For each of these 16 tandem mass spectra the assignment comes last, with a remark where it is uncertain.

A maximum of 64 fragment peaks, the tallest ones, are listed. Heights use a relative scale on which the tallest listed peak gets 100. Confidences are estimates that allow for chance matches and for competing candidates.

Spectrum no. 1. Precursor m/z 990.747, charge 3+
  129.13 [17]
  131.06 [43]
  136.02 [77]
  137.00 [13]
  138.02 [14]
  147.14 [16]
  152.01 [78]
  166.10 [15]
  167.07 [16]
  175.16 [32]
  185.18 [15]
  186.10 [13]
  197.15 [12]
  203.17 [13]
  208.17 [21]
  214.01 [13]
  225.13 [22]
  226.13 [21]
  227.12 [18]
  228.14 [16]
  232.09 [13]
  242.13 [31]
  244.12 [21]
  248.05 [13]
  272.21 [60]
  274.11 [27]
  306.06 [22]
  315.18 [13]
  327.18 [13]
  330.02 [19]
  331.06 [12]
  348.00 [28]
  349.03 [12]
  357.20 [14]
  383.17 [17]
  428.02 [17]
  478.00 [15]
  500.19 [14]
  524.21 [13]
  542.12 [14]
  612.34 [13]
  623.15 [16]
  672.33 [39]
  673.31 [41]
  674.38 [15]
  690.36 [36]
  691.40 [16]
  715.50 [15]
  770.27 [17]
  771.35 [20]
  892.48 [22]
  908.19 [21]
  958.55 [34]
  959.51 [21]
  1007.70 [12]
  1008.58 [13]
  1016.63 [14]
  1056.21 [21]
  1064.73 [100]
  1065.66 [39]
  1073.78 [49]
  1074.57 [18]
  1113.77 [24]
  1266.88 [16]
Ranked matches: unassigned

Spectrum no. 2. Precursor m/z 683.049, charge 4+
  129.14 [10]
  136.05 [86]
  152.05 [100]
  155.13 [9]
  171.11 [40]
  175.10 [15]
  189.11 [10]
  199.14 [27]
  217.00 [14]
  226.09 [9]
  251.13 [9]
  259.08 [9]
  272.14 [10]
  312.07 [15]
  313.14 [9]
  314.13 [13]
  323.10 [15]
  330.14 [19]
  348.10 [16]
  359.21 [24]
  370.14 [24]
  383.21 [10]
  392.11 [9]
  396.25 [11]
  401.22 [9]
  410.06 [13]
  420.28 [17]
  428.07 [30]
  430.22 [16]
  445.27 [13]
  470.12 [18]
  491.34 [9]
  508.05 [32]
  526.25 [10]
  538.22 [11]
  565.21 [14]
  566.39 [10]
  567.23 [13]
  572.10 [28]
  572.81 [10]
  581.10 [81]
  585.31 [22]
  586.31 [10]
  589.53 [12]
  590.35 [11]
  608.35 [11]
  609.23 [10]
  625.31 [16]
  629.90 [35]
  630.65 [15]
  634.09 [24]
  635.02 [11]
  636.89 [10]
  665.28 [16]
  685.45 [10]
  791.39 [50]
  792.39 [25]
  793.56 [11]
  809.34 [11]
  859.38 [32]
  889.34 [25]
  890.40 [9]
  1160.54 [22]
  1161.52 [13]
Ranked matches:
  VVNGPASPSESTSEEPGSQPEHS(ph)PSR | very high, 98%
Modified residues: phosphorylation on S23 | Molecular formula: C108H170N33O48P | Share of listed intensity explained: 33%
Annotated peaks:
mz,ion
581.10,y10^2+ or y11-H3PO4^2+
791.39,y7-H3PO4 or b9-H2O
171.11,a2
629.90,y11^2+
199.14,b2
889.34,y7
359.21,y3
370.14,b4
1160.54,y11-H3PO4
625.31,b7
175.10,y1
445.27,y7^2+
538.22,b6
809.34,b9
526.25,y4
890.40,y7 iso1

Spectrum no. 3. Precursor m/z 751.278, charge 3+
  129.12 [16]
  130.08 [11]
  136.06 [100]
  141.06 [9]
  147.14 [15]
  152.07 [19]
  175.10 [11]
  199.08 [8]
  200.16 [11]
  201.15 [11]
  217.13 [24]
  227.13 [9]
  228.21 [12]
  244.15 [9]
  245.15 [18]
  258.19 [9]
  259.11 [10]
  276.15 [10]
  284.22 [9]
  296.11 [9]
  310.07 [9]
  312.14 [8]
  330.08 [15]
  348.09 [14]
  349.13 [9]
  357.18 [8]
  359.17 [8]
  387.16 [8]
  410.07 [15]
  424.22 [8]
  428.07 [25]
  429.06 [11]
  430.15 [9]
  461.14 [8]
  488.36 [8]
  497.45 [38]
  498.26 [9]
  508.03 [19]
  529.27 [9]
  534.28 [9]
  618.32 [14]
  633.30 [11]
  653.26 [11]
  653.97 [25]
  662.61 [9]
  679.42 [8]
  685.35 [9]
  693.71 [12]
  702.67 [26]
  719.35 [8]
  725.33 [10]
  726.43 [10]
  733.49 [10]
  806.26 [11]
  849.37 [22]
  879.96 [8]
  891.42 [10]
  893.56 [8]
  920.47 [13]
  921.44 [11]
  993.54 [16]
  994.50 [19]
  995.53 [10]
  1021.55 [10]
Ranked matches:
  DEGGS(ph)PEGAS(ph)PSTASEVEEEK | moderate, 65%
  DEGGSPEGAS(ph)PS(ph)TASEVEEEK | very low, 20%
  DEGGS(ph)PEGASPS(ph)TASEVEEEK | very low, 10%
Positional isomers that this scan does not fully resolve.
Annotated peaks, taking the likeliest candidate:
mz,ion
217.13,a2
849.37,y7
245.15,b2
129.12,y1-H2O
147.14,y1
920.47,y8
653.26,b14-H3PO4^2+
633.30,y5
1021.55,y9
276.15,y2
284.22,b3-H2O
258.19,y2-H2O
227.13,b2-H2O
534.28,y4
359.17,b4

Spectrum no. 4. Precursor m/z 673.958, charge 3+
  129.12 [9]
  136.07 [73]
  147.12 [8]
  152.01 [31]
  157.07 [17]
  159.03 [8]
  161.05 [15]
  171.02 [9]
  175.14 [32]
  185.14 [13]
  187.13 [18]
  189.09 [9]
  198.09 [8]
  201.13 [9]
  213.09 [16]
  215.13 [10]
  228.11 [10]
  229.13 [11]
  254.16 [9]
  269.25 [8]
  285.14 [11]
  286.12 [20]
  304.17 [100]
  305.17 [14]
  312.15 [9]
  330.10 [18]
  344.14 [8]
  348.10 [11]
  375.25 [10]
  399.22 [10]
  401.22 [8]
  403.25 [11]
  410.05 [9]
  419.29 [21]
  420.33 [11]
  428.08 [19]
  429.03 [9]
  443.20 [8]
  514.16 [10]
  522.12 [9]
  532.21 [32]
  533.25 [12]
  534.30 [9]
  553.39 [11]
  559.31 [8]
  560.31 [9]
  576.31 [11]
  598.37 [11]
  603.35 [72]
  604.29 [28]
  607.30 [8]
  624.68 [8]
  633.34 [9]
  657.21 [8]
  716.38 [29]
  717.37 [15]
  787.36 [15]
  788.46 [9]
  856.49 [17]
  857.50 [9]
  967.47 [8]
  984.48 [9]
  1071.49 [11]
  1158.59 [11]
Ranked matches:
  TSDVETMSSQS(ph)ALALDER | moderate, 80%
  TSDVETMSS(ph)QSALALDER | very low, 10%
  TSDVETMS(ph)SQSALALDER | very low, 5%
Positional isomers that this scan does not fully resolve.
Annotated peaks, taking the likeliest candidate:
mz,ion
304.17,y2 or b3
603.35,y5
175.14,y1
532.21,b5 or y4
716.38,y6
604.29,y5 iso1
419.29,y3
286.12,b3-H2O or y2-H2O
157.07,y1-H2O
856.49,y8-H3PO4
161.05,a2
787.36,y7
717.37,y6 iso1
1158.59,y11-H3PO4
403.25,b4
189.09,b2
857.50,y8-H3PO4 iso1
984.48,y9-H3PO4
788.46,y7 iso1
633.34,b6
401.22,y3-H2O

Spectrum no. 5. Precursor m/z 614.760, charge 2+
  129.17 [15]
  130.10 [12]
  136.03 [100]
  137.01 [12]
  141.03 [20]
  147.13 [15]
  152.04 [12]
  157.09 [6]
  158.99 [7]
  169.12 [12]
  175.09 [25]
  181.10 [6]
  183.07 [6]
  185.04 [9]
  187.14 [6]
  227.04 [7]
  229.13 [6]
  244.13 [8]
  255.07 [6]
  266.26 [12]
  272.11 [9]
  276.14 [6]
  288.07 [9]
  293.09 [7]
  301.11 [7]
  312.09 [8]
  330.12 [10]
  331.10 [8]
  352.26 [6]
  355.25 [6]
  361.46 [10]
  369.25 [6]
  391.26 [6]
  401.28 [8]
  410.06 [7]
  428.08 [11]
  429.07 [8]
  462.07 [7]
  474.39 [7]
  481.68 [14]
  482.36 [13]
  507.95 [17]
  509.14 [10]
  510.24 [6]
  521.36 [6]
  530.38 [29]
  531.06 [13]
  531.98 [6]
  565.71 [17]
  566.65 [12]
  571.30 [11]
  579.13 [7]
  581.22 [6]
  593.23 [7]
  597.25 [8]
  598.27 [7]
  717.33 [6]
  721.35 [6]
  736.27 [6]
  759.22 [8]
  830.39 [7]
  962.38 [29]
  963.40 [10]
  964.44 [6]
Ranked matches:
  S(ph)PKNFY(ph)RR selected as M+1 | high, 95%
Modified residues: phosphorylation on S1 and phosphorylation on Y6 | Molecular formula: C48H76N16O18P2 | Share of listed intensity explained: 10%
Annotated peaks:
mz,ion
175.09,y1
482.36,y6^2+
531.06,y7^2+
361.46,y4^2+
721.35,y4
157.09,y1-H2O

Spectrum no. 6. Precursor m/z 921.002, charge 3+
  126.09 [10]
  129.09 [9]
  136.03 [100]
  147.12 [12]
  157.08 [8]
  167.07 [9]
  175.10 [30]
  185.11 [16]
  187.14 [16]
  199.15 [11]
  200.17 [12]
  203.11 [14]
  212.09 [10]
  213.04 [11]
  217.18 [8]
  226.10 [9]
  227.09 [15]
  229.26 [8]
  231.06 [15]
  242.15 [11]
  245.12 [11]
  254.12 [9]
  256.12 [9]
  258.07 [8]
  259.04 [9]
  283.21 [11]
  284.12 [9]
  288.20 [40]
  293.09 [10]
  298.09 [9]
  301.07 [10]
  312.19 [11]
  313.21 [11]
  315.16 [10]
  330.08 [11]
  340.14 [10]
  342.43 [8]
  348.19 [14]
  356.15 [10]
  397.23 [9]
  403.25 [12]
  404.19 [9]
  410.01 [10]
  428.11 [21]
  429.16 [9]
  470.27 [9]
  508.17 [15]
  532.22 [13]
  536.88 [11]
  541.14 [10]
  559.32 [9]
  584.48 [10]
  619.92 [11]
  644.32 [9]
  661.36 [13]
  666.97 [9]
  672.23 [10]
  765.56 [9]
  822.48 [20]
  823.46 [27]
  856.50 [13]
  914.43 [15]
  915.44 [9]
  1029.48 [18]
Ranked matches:
  TEEAGALAQDEYEEDS(ph)S(ph)DEEDIR | moderate, 80%
  TEEAGALAQDEY(ph)EEDS(ph)SDEEDIR | very low, 5%
Positional isomers that this scan does not fully resolve.
Annotated peaks, taking the likeliest candidate:
mz,ion
136.03,Imm-Y
288.20,y2
175.10,y1
231.06,b2
203.11,a2
661.36,y5
532.22,y4
403.25,y3
213.04,b2-H2O
672.23,b7
644.32,y5-NH3 or a7
559.32,b6
157.08,y1-H2O

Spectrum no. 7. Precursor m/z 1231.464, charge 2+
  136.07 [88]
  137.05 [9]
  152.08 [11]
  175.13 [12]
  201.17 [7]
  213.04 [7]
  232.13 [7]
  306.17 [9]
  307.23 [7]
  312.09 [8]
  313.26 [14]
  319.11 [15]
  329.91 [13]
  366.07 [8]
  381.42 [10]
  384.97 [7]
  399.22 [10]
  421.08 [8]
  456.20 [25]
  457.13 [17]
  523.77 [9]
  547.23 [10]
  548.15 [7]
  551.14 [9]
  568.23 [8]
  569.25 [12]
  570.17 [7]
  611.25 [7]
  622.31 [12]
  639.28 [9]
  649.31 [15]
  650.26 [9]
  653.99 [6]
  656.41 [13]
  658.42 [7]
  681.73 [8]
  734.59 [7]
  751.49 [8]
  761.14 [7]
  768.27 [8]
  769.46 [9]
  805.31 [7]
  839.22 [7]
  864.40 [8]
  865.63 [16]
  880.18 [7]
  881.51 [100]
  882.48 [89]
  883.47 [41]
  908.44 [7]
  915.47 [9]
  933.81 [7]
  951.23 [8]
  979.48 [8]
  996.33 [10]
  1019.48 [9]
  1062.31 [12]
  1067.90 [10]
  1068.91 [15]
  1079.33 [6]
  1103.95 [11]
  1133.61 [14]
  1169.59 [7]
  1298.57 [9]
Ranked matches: unidentified

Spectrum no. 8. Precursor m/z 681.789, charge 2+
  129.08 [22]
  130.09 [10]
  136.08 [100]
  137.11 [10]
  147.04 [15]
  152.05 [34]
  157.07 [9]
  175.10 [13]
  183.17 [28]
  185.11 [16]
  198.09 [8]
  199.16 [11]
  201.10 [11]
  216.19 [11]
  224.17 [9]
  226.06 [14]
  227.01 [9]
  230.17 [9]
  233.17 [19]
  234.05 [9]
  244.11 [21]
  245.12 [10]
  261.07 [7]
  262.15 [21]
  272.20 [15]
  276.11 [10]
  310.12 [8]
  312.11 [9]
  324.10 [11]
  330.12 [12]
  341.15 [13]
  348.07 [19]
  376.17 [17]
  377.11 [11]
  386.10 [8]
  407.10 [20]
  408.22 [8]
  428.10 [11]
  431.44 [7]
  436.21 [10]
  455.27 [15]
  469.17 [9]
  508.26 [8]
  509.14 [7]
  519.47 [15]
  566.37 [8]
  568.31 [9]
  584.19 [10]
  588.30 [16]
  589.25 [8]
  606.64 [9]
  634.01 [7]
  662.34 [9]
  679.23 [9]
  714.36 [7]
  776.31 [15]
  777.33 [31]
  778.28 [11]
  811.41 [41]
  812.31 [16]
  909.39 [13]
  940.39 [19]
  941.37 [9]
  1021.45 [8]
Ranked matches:
  QDPIPGS(ph)PDNSR | very high, 99%
Modified residues: phosphorylation on S7 | Molecular formula: C52H84N17O24P | Share of listed intensity explained: 28%
Annotated peaks:
mz,ion
811.41,y8-H3PO4
262.15,y2
244.11,b2
376.17,y3
588.30,y5
812.31,y7
455.27,y8^2+
226.06,b2-H2O
909.39,y8
341.15,b3
175.10,y1
216.19,a2
324.10,b3-NH3
436.21,b4-H2O
157.07,y1-H2O
589.25,y5 iso1
1021.45,y10-H3PO4
714.36,y7-H3PO4

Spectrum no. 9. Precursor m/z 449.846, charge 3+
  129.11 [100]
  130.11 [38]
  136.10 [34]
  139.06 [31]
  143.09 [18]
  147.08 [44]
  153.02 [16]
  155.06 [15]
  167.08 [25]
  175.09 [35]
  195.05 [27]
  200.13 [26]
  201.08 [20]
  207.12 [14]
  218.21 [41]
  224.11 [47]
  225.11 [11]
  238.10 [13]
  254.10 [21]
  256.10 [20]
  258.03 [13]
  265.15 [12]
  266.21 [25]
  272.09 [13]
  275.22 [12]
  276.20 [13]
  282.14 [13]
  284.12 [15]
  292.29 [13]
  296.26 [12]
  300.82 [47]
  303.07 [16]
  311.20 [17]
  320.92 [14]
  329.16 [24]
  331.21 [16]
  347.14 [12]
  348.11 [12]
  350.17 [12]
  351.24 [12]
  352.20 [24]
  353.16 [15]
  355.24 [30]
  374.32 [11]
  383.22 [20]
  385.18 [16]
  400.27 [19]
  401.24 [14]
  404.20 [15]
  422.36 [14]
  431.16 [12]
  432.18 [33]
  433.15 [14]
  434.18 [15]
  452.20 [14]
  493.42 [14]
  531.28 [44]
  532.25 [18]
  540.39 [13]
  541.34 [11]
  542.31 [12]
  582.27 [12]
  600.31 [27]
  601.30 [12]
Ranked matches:
  S(ph)PGEAKS(ph)PSEAK | very high, 99%
Modified residues: phosphorylation on S1 and phosphorylation on S7 | Molecular formula: C49H84N14O26P2 | Share of listed intensity explained: 30%
Annotated peaks:
mz,ion
129.11,y1-H2O
224.11,b3-H3PO4
300.82,y6-H3PO4^2+
531.28,y5
147.08,y1
218.21,y2
167.08,b2-H3PO4
532.25,y5 iso1
434.18,y4
347.14,y3
265.15,b2

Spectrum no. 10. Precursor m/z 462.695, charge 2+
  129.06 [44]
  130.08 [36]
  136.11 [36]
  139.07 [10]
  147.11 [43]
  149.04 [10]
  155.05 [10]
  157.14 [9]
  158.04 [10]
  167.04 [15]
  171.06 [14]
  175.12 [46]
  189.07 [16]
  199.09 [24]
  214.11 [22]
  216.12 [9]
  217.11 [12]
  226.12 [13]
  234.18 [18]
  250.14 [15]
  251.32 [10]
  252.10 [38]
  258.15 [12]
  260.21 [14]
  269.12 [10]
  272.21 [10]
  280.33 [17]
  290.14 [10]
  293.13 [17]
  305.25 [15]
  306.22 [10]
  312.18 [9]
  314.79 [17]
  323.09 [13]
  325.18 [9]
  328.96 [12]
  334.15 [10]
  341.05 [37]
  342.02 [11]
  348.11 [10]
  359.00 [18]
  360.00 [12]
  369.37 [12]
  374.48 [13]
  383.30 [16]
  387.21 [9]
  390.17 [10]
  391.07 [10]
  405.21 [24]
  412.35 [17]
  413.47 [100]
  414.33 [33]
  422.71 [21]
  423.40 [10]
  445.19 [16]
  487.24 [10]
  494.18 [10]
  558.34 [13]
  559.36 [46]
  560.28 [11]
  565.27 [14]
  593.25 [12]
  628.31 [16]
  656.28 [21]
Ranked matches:
  TS(ph)PTSHSK | high, 90%
  T(ph)SPTSHSK | very low, 10%
Positional isomers that this scan does not fully resolve.
Modified residues: phosphorylation on S2 | Molecular formula: C34H58N11O17P | Share of listed intensity explained: 31%
Annotated peaks, taking the likeliest candidate:
mz,ion
413.47,parent-H3PO4^2+
559.36,y5
129.06,y1-H2O
147.11,y1
341.05,b7-H3PO4^2+
656.28,y6
234.18,y2
171.06,b2-H3PO4
593.25,b6-H3PO4
560.28,y5 iso1
348.11,b3-H2O
269.12,b2

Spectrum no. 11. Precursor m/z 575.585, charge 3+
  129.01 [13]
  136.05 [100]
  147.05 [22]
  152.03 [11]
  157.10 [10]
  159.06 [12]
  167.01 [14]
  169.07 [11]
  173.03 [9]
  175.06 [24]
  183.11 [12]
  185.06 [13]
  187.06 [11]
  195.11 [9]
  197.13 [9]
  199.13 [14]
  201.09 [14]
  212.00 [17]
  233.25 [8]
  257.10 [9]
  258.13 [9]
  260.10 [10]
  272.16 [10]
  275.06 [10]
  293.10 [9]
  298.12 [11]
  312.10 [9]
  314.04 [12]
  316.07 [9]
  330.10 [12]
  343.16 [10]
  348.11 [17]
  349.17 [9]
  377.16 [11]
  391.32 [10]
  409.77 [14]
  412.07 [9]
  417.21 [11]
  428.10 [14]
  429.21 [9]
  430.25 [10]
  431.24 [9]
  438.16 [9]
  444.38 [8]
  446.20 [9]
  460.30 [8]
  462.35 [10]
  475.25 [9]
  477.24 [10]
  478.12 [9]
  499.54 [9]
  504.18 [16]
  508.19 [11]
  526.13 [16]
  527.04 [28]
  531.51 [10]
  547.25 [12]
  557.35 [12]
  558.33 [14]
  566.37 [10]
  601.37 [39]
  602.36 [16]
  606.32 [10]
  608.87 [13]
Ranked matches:
  EVS(ph)PMSAPNMPSIER | moderate, 80%
  EVSPMS(ph)APNMPSIER | very low, 20%
Positional isomers that this scan does not fully resolve.
Annotated peaks, taking the likeliest candidate:
mz,ion
601.37,y5
175.06,y1
602.36,y5 iso1
504.18,y4
201.09,a2
417.21,y3
298.12,b3-H3PO4

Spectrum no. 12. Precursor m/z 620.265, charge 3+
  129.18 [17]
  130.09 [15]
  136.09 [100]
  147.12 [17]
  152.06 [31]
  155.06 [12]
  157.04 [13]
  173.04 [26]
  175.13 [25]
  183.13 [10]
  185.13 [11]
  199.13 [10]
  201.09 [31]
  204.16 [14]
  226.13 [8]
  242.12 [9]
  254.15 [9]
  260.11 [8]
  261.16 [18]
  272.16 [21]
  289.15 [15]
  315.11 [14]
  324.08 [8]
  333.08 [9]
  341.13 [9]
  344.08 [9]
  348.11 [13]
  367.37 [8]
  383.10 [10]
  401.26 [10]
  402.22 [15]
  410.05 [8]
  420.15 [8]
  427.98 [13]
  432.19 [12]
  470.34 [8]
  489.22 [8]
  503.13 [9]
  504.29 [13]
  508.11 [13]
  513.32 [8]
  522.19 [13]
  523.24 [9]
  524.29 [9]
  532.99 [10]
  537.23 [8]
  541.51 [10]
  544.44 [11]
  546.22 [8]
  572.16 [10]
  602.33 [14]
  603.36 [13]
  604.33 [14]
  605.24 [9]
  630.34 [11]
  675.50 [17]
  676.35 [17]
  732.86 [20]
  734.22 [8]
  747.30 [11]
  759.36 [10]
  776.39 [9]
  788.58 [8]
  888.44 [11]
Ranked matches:
  EAAEMEGS(ph)PTTATAVEGK | high, 95%
  EAAEMEGSPT(ph)TATAVEGK | very low, 5%
Positional isomers that this scan does not fully resolve.
Modified residues: phosphorylation on S8 | Molecular formula: C72H120N19O34PS | Share of listed intensity explained: 21%
Annotated peaks, taking the likeliest candidate:
mz,ion
201.09,b2
272.16,b3
147.12,y1
675.50,y7
204.16,y2
604.33,y6
432.19,y4
401.26,b4
183.13,b2-H2O
759.36,y8-NH3
254.15,b3-H2O
333.08,y3
776.39,y8

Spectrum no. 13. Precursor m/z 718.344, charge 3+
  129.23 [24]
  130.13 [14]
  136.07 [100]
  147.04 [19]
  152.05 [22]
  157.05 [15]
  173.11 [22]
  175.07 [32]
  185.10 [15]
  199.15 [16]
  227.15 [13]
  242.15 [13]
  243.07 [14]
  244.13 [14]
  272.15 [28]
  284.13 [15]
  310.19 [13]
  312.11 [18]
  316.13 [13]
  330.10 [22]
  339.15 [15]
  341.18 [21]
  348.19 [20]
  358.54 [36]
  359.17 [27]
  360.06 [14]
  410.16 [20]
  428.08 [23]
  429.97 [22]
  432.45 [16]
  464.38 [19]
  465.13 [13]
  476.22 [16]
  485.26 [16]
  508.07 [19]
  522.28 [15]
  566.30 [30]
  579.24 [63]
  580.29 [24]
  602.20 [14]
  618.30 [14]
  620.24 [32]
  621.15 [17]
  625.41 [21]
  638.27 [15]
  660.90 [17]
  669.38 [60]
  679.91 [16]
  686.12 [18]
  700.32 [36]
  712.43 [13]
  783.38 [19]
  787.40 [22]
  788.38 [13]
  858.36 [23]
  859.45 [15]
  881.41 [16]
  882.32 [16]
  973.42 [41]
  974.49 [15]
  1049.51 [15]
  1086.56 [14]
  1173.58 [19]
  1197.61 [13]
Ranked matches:
  RIS(ph)QTSQVSIDAAHGYSPR | low, 40%
  RISQT(ph)SQVSIDAAHGYSPR | very low, 35%
  RISQTS(ph)QVSIDAAHGYSPR | very low, 20%
Positional isomers that this scan does not fully resolve.
Annotated peaks, taking the likeliest candidate:
mz,ion
136.07,Imm-Y
579.24,y5
973.42,y9
358.54,y6^2+
175.07,y1
272.15,y2
359.17,y3
580.29,y5 iso1
858.36,y8
787.40,y7
341.18,y3-H2O
1173.58,y11
783.38,b7-H3PO4
881.41,b7
485.26,b9-H3PO4^2+
974.49,y9 iso1
859.45,y8 iso1
638.27,a5
522.28,y4
339.15,b3-H3PO4
157.05,y1-H2O
1086.56,y10
1197.61,b11-H3PO4
788.38,y7 iso1
712.43,parent-H2O^3+
242.15,a2

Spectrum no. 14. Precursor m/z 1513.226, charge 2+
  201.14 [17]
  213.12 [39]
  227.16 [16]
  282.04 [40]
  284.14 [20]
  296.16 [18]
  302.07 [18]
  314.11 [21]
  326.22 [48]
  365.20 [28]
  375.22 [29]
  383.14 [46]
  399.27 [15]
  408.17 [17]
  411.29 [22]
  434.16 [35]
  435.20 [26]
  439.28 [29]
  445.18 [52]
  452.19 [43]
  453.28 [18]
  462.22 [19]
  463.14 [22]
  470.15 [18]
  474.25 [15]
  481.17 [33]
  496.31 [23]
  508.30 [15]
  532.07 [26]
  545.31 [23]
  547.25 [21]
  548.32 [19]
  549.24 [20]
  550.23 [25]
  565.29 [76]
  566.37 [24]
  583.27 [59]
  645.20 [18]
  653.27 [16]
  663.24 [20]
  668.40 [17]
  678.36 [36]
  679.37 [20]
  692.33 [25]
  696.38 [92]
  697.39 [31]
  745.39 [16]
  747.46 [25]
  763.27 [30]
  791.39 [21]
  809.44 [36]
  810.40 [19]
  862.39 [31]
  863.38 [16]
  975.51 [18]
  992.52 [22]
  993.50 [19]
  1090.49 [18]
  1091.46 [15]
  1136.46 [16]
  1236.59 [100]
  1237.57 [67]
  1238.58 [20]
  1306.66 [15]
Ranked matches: unassigned

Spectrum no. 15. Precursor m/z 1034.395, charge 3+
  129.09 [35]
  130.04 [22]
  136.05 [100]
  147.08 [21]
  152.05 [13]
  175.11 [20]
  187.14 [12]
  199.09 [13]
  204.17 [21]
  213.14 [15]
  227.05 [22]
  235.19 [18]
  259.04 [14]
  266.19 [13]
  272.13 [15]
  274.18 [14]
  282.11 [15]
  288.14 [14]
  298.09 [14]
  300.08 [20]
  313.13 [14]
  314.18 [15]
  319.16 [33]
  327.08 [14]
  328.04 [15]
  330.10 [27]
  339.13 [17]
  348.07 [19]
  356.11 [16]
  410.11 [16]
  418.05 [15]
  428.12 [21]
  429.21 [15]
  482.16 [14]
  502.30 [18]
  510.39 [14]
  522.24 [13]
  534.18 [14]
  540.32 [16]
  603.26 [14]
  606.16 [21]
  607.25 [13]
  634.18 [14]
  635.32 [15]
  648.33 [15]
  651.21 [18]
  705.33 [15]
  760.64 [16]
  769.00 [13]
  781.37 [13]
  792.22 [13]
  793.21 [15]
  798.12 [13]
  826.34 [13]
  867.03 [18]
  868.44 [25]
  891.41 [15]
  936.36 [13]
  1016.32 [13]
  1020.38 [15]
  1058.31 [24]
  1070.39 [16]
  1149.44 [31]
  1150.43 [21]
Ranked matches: not identified

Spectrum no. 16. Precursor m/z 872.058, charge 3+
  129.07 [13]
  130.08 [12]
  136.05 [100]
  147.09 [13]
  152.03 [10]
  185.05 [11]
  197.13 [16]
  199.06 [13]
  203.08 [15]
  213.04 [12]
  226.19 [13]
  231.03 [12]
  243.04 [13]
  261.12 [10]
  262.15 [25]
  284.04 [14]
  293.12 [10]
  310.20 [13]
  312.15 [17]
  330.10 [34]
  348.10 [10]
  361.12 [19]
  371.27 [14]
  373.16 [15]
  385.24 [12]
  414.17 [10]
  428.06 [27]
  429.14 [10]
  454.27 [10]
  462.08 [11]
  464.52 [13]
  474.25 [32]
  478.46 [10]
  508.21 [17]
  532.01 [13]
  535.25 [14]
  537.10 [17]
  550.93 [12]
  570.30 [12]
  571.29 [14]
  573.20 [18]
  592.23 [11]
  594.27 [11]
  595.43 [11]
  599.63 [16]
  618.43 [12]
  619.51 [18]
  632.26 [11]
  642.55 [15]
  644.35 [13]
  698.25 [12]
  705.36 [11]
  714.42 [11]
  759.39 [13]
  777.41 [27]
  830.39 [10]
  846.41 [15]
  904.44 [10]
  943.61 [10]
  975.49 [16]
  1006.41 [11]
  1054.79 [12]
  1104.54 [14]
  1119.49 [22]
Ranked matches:
  GSS(ph)PDVHT(ph)LLEITEESDAVLVDK | low, 55%
  GS(ph)S(ph)PDVHTLLEITEESDAVLVDK | very low, 30%
  GS(ph)SPDVHT(ph)LLEITEESDAVLVDK | very low, 10%
Positional isomers that this scan does not fully resolve.
Annotated peaks, taking the likeliest candidate:
mz,ion
474.25,y4
262.15,y2
361.12,y3
573.20,y5
312.15,b3 or b6^2+
975.49,y9
846.41,y8
284.04,a3
535.25,b10-H3PO4^2+
1104.54,y10
644.35,y6
147.09,y1
759.39,y7
129.07,y1-H2O
705.36,b12^2+

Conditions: This sample is of Mus musculus origin. The spectra were recorded on Orbitrap Fusion Lumos. Fragment m/z values are accurate only to about 0.5.